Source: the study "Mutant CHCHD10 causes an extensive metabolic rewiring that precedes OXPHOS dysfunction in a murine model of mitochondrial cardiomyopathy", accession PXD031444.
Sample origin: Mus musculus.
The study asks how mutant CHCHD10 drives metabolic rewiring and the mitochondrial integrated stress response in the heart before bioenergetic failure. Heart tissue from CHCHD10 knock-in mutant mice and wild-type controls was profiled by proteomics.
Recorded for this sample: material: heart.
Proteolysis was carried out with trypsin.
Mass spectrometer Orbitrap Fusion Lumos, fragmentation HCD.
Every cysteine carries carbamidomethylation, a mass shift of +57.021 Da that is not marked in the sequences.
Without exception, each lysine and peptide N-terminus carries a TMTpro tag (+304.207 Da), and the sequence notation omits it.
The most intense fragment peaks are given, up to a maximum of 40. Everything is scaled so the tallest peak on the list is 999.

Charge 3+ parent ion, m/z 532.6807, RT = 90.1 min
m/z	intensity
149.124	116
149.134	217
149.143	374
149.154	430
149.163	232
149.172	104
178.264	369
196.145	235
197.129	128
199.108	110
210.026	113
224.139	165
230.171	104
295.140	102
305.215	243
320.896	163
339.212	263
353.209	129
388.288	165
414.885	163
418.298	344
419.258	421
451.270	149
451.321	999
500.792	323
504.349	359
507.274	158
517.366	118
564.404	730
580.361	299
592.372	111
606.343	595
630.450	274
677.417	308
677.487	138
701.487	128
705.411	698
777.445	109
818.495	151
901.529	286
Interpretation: DSVVLTLLK (secure, 99%)
Monoisotopic mass: 1595.0155 Da
Error: +3.0 ppm
Intensity explained: 41%
Backbone bonds with an ion: 7 of 8
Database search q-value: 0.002
Species: Mus musculus
Observed mass: 1595.020 Da
Order taken from the database: D1-S2
Matched peaks:
mz,ion
305.215,cleaved tag
451.321,y1
507.274,b2
564.404,y2
606.343,b3
677.417,a4
677.487,y3
705.411,b4
818.495,b5
901.529,b6-H2O